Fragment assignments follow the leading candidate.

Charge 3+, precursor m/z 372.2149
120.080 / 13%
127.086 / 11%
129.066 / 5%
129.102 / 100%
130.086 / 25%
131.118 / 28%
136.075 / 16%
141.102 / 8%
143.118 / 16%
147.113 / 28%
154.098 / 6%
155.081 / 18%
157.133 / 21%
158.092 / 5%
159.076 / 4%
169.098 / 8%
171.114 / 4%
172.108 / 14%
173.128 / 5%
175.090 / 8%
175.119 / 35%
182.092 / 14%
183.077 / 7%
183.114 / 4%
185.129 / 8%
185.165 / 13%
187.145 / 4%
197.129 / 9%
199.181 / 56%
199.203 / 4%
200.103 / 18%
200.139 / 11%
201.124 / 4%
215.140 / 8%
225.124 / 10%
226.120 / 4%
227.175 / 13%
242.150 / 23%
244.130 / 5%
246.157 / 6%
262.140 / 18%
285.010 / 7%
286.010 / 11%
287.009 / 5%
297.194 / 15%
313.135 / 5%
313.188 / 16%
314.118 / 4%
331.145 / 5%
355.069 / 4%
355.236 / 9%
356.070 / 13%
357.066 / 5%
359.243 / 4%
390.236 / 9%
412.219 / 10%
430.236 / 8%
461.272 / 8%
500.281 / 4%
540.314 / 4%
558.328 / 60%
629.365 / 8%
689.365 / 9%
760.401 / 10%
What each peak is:
* 147.113 = y1
* 262.140 = y2
* 390.236 = y3
* 461.272 = y4
* 558.328 = y5
* 689.365 = y6
* 760.401 = y7
* 227.175 = b2
* 355.236 = b3
* 129.102 = y1-H2O
* 130.086 = y1-NH3
* 244.130 = y2-H2O
* 540.314 = y5-H2O
* 199.181 = a2
* 297.194 = internal PAK
* 313.188 = internal LQA
* 331.145 = internal QAM
* 412.219 = internal PAKD
Likeliest peptide: ILQAMPAKDK
Confidence: 99%
Calculated mass: 1113.6216 Da
Error: +1.1 ppm
Explained intensity: 47%
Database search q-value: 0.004
Precursor neutral mass: 1113.623 Da

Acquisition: Cleavage enzyme: trypsin. Peptides were fragmented with HCD and the spectra were recorded on Q Exactive HF.